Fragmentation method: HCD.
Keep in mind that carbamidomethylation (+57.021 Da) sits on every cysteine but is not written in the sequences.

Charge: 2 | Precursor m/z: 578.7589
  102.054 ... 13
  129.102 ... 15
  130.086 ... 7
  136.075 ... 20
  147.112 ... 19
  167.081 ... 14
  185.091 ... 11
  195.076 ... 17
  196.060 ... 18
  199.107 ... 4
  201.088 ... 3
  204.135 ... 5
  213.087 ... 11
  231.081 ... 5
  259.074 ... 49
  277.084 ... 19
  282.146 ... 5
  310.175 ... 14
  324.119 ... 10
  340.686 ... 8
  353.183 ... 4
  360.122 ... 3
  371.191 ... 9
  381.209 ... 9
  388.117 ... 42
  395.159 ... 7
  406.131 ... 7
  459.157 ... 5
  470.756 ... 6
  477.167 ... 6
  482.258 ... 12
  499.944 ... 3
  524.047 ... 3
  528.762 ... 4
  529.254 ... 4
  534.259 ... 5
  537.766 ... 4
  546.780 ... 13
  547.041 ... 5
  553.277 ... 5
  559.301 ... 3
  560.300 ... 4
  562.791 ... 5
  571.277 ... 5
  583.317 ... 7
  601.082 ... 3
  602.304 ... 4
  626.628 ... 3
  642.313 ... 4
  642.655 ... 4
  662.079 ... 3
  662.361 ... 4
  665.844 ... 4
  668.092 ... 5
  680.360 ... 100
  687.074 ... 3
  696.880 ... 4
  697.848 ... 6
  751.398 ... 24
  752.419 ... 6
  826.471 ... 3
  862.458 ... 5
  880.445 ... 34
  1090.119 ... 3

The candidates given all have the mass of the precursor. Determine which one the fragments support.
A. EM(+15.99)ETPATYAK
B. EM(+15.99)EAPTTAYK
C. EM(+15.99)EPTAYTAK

Answer: B (EM(+15.99)EAPTTAYK). Per candidate, the matched b and y ions number 7 for A, 12 for B and 6 for C.

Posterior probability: 0.99
Peak identities:
y6 680.36
b2-H2O 259.07
b3-H2O 388.12
y8 880.45
y7 751.40
imm. Y 136.08
b2 277.08
y1 147.11
y1-H2O 129.10
y2 310.18
a1 102.05
y4 482.26
b2-CH4SO 213.09
int. APTT 371.19
y3 381.21
y6++ 340.69
y5 583.32
y1-NH3 130.09
b3 406.13
b4 477.17
int. PTTAY 534.26
b4-H2O 459.16
y6-H2O 662.36
int. PT 199.11
int. EA 201.09